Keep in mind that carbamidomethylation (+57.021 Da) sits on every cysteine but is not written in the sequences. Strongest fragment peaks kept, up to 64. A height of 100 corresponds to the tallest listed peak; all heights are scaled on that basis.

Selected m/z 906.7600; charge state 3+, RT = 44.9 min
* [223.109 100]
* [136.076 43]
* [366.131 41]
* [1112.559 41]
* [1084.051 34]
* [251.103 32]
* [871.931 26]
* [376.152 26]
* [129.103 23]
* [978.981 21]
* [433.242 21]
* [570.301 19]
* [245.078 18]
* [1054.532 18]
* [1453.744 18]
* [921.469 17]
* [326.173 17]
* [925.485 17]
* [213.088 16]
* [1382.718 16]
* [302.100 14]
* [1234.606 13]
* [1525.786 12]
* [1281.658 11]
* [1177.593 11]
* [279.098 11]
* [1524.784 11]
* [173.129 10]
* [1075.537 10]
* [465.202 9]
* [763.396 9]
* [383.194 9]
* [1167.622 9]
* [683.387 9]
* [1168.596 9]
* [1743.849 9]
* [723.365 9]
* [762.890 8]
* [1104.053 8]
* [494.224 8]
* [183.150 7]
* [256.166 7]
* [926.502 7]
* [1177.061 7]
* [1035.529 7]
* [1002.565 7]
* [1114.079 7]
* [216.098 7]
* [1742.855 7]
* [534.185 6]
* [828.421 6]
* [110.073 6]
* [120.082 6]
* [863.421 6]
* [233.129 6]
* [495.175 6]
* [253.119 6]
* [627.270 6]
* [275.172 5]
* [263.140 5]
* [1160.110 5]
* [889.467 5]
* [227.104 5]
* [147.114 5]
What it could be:
- SYDEGPLDVSMAATNLENQLHSAQK, probability 99%
Modifications: none
Chemical formula: C114H180N32O43S
Error: -0.8 ppm
Intensity explained: 80%
Cleavages seen: 21 of 24
Neutral mass: 2717.258 Da
Stretches of unproven order: S1-Y2, N18-Q19, S22-A23
Assigned peaks:
* [223.109 100] <a2>
* [136.076 43] <Y immonium>
* [366.131 41] <b3>
* [1112.559 41] <y21^2+>
* [1084.051 34] <y20^2+>
* [251.103 32] <b2>
* [871.931 26] <y16^2+>
* [376.152 26] <?>
* [129.103 23] <y1-18>
* [978.981 21] <y18^2+>
* [433.242 21] <y4>
* [570.301 19] <y5>
* [245.078 18] <int DE>
* [1054.532 18] <y9>
* [1453.744 18] <y13>
* [921.469 17] <y17^2+>
* [326.173 17] <int PLD>
* [925.485 17] <y8>
* [213.088 16] <?>
* [1382.718 16] <y12>
* [302.100 14] <int DEG>
* [1234.606 13] <y23^2+>
* [1525.786 12] <y14 13C>
* [1281.658 11] <y11>
* [1177.593 11] <?>
* [279.098 11] <int YD>
* [1524.784 11] <y14>
* [173.129 10] <?>
* [1075.537 10] <y20-17^2+>
* [465.202 9] <?>
* [763.396 9] <y14^2+ 13C>
* [383.194 9] <int GPLD>
* [1167.622 9] <y10>
* [683.387 9] <y6>
* [1168.596 9] <?>
* [1743.849 9] <y16 13C>
* [723.365 9] <?>
* [762.890 8] <y14^2+>
* [1104.053 8] <y21-17^2+>
* [494.224 8] <?>
* [183.150 7] <?>
* [256.166 7] <?>
* [926.502 7] <?>
* [1177.061 7] <?>
* [1035.529 7] <y19^2+>
* [1002.565 7] <?>
* [1114.079 7] <?>
* [216.098 7] <int TN>
* [1742.855 7] <y16>
* [534.185 6] <b5-18>
* [828.421 6] <y15^2+>
* [110.073 6] <H immonium>
* [120.082 6] <?>
* [863.421 6] <y16-17^2+>
* [233.129 6] <?>
* [495.175 6] <b4>
* [253.119 6] <?>
* [627.270 6] <?>
* [275.172 5] <y2>
* [263.140 5] <?>
* [1160.110 5] <?>
* [889.467 5] <?>
* [227.104 5] <?>
* [147.114 5] <y1>

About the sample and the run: Species sampled: Homo sapiens. Fragmentation mode: HCD.